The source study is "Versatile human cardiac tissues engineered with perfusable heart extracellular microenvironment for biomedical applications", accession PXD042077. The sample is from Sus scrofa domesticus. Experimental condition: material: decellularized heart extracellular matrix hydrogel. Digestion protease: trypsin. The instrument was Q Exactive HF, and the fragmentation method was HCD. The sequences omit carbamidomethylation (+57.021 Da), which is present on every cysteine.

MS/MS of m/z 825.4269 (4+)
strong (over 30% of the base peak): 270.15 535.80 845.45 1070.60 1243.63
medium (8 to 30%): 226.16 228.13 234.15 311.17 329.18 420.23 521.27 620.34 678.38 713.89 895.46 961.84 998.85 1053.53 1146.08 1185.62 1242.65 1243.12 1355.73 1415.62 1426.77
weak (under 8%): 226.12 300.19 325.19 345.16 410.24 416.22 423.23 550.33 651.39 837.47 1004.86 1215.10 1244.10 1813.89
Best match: TSVQTVVVGHSVEFECLALGDPKPQVTWSK
Confidence: 90%
Also possible: none in contention
Chemical formula: C147H232N38O46S
Calculated monoisotopic mass: 3297.6704 Da
Error: +2.5 ppm
Matched intensity: 82%
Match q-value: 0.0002
Neutral mass: 3297.678 Da
Order not fixed by the main ion series: T1-Q4, T5-V8, G9-H10, S11-L17, P24-Q25, S29-K30
Peak annotations: y9 (1070.60), y7 (845.45), y9^2 (535.80), b3-H2O (270.15), int PK (226.16), y11 (1242.65), y4 (521.27), int VQ (228.13), y2 (234.15), y12 (1355.73), y13 (1426.77), y3 (420.23), int VQT-H2O (311.17), y13^2 (713.89), y12^2 (678.38), y10 (1185.62), y22^2 (1243.12), y26^3 (961.84), int VQT (329.18), y20^2 (1146.08), y5 (620.34), int PQ (226.12), int TVV (300.19), b4 (416.22), int PKPQVT (651.39), y8^3 (325.19), int PKPQV (550.33), int CLA (345.16), y7^2 (423.23)